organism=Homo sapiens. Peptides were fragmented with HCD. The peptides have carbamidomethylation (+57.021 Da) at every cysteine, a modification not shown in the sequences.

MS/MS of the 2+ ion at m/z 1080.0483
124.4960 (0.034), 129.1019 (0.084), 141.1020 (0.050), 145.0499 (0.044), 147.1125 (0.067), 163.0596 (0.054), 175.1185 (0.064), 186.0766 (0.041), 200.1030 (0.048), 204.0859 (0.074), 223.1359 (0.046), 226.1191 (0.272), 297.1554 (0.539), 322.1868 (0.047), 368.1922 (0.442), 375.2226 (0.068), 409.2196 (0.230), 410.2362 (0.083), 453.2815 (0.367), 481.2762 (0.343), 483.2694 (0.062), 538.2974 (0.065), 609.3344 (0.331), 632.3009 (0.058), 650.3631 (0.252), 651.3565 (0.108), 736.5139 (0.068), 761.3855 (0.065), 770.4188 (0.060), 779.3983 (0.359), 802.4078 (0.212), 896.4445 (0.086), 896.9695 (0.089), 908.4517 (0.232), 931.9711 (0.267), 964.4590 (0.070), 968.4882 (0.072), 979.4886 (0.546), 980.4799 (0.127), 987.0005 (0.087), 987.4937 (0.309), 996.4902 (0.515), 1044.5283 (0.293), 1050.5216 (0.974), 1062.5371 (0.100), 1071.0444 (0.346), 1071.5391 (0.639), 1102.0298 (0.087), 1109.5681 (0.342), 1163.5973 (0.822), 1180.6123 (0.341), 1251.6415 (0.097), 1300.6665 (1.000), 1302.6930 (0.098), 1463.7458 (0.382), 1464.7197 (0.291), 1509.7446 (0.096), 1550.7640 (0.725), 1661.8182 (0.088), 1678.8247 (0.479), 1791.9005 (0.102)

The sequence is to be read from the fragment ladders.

The precursor ion at m/z 1080.0483 carries charge 2+, so its neutral mass is 2158.082 Da.

y-ion series, C-terminus onward, starting at 19.018 (water plus a proton):
y1 175.1185: +156.1007 = R
y2 322.1868: +147.0683 = F
y3 409.2196: +87.0328 = S
y5 650.3631: +241.1435 = possibly L/I + Q
y6 779.3983: +129.0352 = E
y7 908.4517: +129.0534 = E
y8 979.4886: +71.0369 = A
y9 1050.5216: +71.0330 = A
y10 1163.5973: +113.0757 = L/I
y11 1300.6665: +137.0692 = H
y12 1463.7458: +163.0793 = Y
y13 1550.7640: +87.0182 = S
y14 1678.8247: +128.0607 = Q
y15 1791.9005: +113.0758 = L/I
Delta mass, final y ion to intact peptide (MH+): 367.19 = an unresolved gap

b ions read from the N-terminal end; the starting point is a proton (1.007):
b? 297.1554: +296.1481 = an unresolved gap
b? 368.1922: +71.0368 = A
b? 481.2762: +113.0840 = L/I
b? 609.3344: +128.0582 = Q
b? 996.4902: +387.1558 = an unresolved gap
b? 1109.5681: +113.0779 = L/I
b? 1180.6123: +71.0442 = A
b? 1251.6415: +71.0292 = A
b? 1509.7446: +258.1031 = perhaps E + E

What the steps support is {296.1481}ALQSYHLAAEE{241.1435}SFR; they leave the rest open. L stands for leucine or isoleucine, which have the same mass.

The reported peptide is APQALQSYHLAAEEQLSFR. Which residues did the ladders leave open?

- APQ: calculated 296.148, observed 296.1481
- QL: calculated 241.143, observed 241.1435
Peptide mass: 2158.081 Da (calculated).

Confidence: 99%
Explained peaks: 175.1185 [y1], 322.1868 [y2], 409.2196 [y3], 650.3631 [y5], 779.3983 [y6], 908.4517 [y7], 979.4886 [y8], 1050.5216 [y9], 1163.5973 [y10], 1300.6665 [y11], 1463.7458 [y12], 1550.7640 [y13], 1678.8247 [y14], 1791.9005 [y15], 896.4445 [y15²⁺], 931.9711 [y16²⁺], 1044.5283 [y18²⁺], 297.1554 [b3], 368.1922 [b4], 481.2762 [b5], 609.3344 [b6], 996.4902 [b9], 1109.5681 [b10], 1180.6123 [b11], 1251.6415 [b12], 1509.7446 [b14], 761.3855 [y6-H2O], 987.0005 [y17-H2O²⁺], 987.4937 [y17-NH3²⁺], 141.1020 [a2], 453.2815 [a5], 968.4882 [a9], 1071.0444 [prec-H2O²⁺], 1071.5391 [prec-NH3²⁺], 200.1030 [QA internal], 226.1191 [PQ internal], 410.2362 [PQAL internal], 538.2974 [PQALQ internal]